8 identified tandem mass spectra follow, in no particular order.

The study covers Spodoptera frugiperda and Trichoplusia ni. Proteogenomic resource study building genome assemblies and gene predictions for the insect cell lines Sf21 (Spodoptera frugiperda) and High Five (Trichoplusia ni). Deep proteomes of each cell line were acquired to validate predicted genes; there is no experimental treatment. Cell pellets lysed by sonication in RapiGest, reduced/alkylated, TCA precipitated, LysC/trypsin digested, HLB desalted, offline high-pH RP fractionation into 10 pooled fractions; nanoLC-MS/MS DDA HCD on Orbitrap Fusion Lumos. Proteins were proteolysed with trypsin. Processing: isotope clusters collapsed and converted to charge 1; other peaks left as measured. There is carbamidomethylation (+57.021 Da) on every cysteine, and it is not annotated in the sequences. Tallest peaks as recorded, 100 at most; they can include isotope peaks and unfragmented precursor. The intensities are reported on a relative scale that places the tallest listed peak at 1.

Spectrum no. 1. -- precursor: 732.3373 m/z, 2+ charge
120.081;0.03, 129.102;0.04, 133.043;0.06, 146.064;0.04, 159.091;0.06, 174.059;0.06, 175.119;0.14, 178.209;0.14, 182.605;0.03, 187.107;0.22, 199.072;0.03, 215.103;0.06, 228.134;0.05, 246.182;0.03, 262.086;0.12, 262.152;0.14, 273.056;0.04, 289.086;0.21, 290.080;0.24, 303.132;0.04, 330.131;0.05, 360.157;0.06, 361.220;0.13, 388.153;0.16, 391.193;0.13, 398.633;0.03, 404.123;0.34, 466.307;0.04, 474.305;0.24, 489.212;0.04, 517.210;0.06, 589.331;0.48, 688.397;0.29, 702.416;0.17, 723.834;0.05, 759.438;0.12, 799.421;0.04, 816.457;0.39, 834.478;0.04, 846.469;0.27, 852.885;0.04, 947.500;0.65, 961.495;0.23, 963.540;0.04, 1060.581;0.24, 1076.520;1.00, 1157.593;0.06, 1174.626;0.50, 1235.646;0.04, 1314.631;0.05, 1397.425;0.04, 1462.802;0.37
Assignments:
1076.520: y10
589.331: y5
688.397: y6
846.469: y8
474.305: y4
961.495: y9
187.107: internal SV
289.086: b2
388.153: b3
175.119: y1
361.220: y3
759.438: y7
360.157: a3
215.103: internal DV
174.059: b1
330.131: internal DVD
146.064: a1
Candidate sequences:
  (+42.01)-MDVDDSAVDLSVR (99%)
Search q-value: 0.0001; Order not fixed by the main ion series: S11-V12

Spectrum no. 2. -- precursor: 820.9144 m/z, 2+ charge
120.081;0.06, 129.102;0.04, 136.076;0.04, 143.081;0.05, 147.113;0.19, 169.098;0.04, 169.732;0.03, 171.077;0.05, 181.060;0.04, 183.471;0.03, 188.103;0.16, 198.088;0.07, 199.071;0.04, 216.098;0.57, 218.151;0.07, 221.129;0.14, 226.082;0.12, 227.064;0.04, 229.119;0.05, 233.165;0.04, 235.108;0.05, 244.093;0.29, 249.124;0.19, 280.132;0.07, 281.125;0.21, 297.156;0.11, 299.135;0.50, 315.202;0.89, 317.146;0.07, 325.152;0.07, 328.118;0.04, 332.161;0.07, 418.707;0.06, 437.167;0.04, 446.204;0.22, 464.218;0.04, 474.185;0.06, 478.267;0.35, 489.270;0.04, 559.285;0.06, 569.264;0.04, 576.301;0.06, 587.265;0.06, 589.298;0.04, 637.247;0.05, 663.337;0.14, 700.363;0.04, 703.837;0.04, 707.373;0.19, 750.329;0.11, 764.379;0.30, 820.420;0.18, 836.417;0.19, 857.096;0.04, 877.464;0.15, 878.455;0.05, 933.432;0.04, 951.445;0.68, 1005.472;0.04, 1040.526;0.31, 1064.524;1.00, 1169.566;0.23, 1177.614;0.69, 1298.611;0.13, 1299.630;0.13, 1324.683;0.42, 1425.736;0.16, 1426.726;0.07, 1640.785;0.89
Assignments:
1064.524: y9
315.202: y3
1177.614: y10
951.445: y8
216.098: b2
299.135: b3-H2O
1324.683: y11
478.267: y4
446.204: b4-H2O
836.417: y7
249.124: internal TF
147.113: y1
707.373: y6
1425.736: y12
188.103: a2
221.129: internal TF-CO
198.088: b2-H2O
317.146: b3
218.151: y2
332.161: internal YPA
120.081: imm. F
474.185: internal DETQ
418.707: y7^2
559.285: b5-H2O
229.119: internal LD
489.270: internal FLLD
169.098: internal PA
129.102: y1-H2O
136.076: imm. Y
464.218: b4
199.071: b2-NH3
933.432: y8-H2O
Candidate sequences:
  NTTFLLDETQYPAK (99%)
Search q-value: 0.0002; Order not fixed by the main ion series: N1-T2, T9-Q10

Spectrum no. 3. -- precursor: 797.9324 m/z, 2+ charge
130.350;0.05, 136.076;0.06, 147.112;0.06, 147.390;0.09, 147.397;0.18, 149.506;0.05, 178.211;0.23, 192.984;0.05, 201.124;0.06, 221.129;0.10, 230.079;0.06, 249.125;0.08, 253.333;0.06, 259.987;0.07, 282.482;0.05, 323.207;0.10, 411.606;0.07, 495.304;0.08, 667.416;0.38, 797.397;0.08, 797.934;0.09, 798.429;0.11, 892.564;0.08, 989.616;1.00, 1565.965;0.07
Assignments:
989.616: y10
667.416: y7
323.207: internal PPK
221.129: a2
797.934: p^2
892.564: y9
249.125: b2
230.079: internal DN
147.112: y1
Candidate sequences:
  TFDNQPPKPPLGGVK (90%)
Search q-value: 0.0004; Order not fixed by the main ion series: T1-F2, D3-Q5, P7-K8, P9-V14

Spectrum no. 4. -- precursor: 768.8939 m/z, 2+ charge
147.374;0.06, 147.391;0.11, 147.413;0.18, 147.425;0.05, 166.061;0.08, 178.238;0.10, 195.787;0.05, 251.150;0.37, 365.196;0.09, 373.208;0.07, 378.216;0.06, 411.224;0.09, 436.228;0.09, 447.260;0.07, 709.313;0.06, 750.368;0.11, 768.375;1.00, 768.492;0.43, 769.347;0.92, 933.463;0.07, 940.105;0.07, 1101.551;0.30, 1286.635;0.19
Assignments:
251.150: b2
1101.551: y10
1286.635: y12
436.228: b4
365.196: b3
373.208: y3
933.463: y8
Candidate sequences:
  IHNAPAPNVYSPEK (90%)
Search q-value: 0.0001; Order not fixed by the main ion series: I1-H2, P5-A6, P7-S11, P12-K14

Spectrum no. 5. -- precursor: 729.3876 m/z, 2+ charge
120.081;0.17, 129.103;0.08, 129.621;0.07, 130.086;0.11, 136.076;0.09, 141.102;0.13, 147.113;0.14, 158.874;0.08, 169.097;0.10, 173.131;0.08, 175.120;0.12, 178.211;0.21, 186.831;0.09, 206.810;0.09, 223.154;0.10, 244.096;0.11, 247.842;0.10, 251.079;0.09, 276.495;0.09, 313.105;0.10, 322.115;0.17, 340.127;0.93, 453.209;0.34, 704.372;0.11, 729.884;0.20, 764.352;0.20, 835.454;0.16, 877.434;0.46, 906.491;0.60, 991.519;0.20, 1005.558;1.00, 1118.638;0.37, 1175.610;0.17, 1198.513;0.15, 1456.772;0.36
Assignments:
1005.558: y9
340.127: b3
906.491: y8
1118.638: y10
453.209: b4
322.115: b3-H2O
120.081: imm. F
835.454: y7
147.113: y1
130.086: y1-NH3
129.103: y1-H2O
Candidate sequences:
  DSHIVALEGEFIK (90%)
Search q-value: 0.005; Order not fixed by the main ion series: D1-H3, L7-I12

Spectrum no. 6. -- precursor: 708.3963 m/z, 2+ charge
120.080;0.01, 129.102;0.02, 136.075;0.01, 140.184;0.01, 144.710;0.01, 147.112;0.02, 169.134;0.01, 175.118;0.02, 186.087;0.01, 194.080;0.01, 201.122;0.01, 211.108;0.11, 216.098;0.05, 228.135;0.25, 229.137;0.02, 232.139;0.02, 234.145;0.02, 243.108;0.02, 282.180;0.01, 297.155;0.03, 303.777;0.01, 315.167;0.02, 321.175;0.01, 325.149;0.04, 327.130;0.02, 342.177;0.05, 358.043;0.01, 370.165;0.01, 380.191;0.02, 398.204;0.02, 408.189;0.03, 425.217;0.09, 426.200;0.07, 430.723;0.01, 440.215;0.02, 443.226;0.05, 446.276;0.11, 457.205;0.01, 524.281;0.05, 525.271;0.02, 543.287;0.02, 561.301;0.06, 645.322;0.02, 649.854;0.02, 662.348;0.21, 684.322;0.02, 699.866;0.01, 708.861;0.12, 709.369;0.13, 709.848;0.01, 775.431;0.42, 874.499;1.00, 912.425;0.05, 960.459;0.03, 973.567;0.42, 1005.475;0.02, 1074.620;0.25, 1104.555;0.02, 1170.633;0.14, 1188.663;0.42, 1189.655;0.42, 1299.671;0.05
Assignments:
874.499: y8
973.567: y9
775.431: y7
1188.663: y11
228.135: b2
1074.620: y10
662.348: y6
1170.633: y11-H2O
446.276: y4
211.108: b2-NH3
425.217: b4-H2O
426.200: b4-NH3
561.301: y5
216.098: internal NT
443.226: b4
342.177: b3
524.281: b5-H2O
325.149: b3-NH3
297.155: internal NTV-H2O
525.271: b5-NH3
175.118: y1
315.167: internal NTV
645.322: y6-NH3
243.108: internal QN
229.137: b2 isotope
649.854: y12-H2O^2
543.287: y5-H2O
232.139: y2
201.122: internal TV
Candidate sequences:
  VQNTVVITDTLGR (99%)
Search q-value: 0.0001; Order not fixed by the main ion series: V1-Q2, T10-L11

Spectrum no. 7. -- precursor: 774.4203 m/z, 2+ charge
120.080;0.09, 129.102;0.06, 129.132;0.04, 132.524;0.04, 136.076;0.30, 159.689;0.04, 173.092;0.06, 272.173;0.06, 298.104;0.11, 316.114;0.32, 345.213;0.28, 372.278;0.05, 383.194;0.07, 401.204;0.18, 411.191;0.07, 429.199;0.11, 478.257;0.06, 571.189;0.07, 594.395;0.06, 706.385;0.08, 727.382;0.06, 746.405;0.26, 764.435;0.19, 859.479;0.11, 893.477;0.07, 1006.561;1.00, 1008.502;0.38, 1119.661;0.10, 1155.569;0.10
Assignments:
1006.561: y9
316.114: b3
345.213: y3
746.405: y7
401.204: a4
298.104: b3-H2O
859.479: y8
429.199: b4
120.080: imm. F
411.191: b4-H2O
173.092: a2
129.102: y1-H2O
Candidate sequences:
  EADLIFISVNTPTK (90%)
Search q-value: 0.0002; Order not fixed by the main ion series: E1-D3, S8-T11, P12-K14

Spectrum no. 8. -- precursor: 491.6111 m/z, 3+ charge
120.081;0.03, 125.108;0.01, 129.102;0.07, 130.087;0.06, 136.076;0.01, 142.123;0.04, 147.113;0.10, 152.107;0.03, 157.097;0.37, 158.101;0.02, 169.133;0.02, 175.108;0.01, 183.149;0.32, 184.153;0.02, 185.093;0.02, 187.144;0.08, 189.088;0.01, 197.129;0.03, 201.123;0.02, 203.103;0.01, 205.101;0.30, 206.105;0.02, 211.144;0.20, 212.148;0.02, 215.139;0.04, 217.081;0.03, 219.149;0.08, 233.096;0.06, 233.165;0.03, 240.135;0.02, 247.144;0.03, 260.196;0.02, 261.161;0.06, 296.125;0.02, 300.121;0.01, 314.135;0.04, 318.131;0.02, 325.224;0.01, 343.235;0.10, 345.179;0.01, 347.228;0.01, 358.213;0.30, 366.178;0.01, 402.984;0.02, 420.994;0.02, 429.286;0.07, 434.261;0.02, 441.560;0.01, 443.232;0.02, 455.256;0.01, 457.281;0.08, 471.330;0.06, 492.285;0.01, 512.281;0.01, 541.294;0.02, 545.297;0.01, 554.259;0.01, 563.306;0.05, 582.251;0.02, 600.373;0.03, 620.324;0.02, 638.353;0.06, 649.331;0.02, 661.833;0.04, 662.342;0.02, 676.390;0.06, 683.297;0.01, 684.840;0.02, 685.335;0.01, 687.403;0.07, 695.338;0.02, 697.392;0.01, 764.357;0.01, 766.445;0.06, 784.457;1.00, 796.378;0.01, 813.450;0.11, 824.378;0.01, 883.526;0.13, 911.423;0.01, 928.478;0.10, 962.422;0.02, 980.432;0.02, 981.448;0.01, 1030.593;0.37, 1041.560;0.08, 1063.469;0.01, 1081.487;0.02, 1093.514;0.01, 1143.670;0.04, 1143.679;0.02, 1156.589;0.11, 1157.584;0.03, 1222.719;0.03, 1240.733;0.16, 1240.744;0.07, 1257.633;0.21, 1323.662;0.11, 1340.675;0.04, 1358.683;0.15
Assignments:
784.457: y7
157.097: internal PS-CO
1030.593: y9
183.149: internal PI-CO
205.101: a2
358.213: internal PIF
211.144: internal PI
1240.733: y11
883.526: y8
147.113: y1
343.235: y3
457.281: internal PIFV
219.149: internal FV-CO
129.102: y1-H2O
687.403: y6
130.087: y1-NH3
766.445: y7-H2O
261.161: internal IF
638.353: internal PSEKPV
233.096: b2
471.330: y4
314.135: internal PSE
233.165: internal IF-CO
120.081: imm. F
1222.719: y11-H2O
217.081: internal SE
600.373: y5
247.144: internal FV
197.129: internal VP
169.133: internal VP-CO
206.105: a2 isotope
296.125: internal PSE-H2O
443.232: b4
185.093: internal PS
184.153: internal PI-CO isotope
1143.679: y10
158.101: internal PS-CO isotope
212.148: internal PI isotope
325.224: y3-H2O
189.088: internal SE-CO
345.179: internal SEK
Candidate sequences:
  TMPIFVPSEKPVK (99%)
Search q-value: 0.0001; Order not fixed by the main ion series: T1-M2, P11-V12